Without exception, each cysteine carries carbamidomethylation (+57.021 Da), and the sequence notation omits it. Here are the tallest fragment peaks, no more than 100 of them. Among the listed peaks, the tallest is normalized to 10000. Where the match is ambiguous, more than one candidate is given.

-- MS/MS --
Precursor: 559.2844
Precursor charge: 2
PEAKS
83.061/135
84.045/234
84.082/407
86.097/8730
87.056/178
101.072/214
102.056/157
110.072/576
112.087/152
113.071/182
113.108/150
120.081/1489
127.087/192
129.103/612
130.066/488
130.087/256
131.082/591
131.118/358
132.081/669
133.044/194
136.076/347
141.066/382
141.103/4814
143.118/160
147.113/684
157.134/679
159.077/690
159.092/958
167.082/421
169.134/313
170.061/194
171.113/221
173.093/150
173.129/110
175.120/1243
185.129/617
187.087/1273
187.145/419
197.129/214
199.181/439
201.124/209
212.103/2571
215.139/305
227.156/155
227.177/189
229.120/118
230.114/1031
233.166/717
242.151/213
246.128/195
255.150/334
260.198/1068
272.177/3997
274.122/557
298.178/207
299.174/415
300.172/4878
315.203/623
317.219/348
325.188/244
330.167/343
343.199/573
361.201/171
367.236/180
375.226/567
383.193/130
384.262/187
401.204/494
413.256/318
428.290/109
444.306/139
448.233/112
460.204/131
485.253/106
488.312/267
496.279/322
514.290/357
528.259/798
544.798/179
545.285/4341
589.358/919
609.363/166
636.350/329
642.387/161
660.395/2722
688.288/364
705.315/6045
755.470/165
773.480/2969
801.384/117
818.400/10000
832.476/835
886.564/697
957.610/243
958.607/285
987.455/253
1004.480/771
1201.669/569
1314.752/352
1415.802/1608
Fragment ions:
| m/z | ion |
|---|---|
| 175.12 | y1 +R |
| 361.20 | y2 +W |
| 448.23 | y3 +S |
| 545.29 | y4 +P |
| 705.32 | y5 +C |
| 818.40 | y6 +I |
| 1004.48 | y7 +W |
| 300.17 | b2 +LW |
| 413.26 | b3 +I |
| 528.26 | y4-17 |
| 688.29 | y5-17 |
| 987.46 | y7-17 |
| 272.18 | a2 |
| 246.13 | int IC-28 |
| 274.12 | int IC |
| 460.20 | int WIC |
| 86.10 | Imm-L/I |
| 112.09 | Imm-R-17 |
| 133.04 | Imm-C(cam) |
| 159.09 | Imm-W |
Proposed sequence: LWICPSWR - 99%
Elemental formula: C53H76N14O11S
Calculated monoisotopic mass: 1116.5539 Da
Mass error: +0.3 ppm
Share of listed intensity explained: 50%
Bonds covered: 7 of 7
Order not shown by the fragments: none

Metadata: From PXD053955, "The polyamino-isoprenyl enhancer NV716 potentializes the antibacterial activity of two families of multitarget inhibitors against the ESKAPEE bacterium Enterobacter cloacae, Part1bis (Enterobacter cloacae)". The sample is from Enterobacter cloacae. Sample conditions: strain: ATCC 23355; material: cell lysate; extract: streptavidin enrichment of click-labelled proteins. Peptides were generated by digestion with trypsin. Mass spectrometer used: Q Exactive Plus. Note that fragments of known charge are reported as if singly charged.